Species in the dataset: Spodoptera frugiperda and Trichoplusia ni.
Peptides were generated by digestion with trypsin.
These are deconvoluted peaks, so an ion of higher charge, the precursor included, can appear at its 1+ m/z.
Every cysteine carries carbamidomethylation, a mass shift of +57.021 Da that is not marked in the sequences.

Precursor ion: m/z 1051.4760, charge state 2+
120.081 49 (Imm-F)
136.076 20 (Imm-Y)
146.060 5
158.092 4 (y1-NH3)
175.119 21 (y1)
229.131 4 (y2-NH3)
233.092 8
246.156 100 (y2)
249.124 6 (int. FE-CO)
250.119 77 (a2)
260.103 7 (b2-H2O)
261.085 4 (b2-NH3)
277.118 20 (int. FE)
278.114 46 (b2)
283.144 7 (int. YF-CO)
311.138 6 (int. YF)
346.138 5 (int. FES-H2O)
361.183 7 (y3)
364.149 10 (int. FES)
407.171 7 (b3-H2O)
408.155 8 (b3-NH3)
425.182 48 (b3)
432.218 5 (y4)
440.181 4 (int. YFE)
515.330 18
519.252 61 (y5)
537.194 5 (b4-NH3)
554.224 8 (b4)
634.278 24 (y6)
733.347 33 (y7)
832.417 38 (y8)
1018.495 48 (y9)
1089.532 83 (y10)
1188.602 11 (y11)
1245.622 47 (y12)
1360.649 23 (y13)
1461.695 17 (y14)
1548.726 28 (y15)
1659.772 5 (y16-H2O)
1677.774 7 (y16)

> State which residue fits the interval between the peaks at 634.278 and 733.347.
Difference 99.069, in line with valine (V) (residue mass 99.068).

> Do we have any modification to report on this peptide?
No, none.

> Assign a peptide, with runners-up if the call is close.
NYFESTDGVAWVVDSADAR
Probability correct: 99%

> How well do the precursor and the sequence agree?
The error is -0.7 ppm, given a calculated m/z of 1051.4767.